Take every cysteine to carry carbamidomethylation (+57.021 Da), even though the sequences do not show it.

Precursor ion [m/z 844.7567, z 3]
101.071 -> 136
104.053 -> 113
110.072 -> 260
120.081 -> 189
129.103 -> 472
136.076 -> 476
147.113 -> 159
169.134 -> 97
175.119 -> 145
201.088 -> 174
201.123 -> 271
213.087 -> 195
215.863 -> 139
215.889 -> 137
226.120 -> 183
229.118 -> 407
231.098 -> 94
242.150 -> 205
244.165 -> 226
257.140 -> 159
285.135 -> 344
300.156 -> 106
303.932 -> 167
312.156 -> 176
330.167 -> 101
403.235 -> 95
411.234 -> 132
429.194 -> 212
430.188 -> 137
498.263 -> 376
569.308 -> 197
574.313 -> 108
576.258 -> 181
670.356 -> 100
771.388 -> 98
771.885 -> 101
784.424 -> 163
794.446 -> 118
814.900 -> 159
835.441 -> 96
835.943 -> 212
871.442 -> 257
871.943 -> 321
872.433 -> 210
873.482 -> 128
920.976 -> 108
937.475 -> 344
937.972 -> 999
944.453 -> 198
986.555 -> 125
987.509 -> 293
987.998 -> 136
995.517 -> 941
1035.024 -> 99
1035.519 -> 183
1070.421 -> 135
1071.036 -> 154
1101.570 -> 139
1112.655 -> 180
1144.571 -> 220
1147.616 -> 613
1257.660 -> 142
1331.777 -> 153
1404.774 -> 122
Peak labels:
mz,ion
147.113,y1
569.308,y5
670.356,y6
995.517,y9
498.263,y9^2+
1070.421,b9
129.103,y1-H2O
101.071,imm(Q)
104.053,imm(M)
110.072,imm(H)
136.076,imm(Y)
First choice: ATMQTYCDVILQIPEVTPHSTK (60%)
Neutral mass: 2531.248 Da

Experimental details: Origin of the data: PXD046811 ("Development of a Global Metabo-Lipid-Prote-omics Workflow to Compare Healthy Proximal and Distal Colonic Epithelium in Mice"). Source organism: Mus musculus. Recorded for this sample: genotype: wild type; health: healthy. Enzyme: trypsin. MS/MS on Q Exactive HF-X, fragmentation by HCD.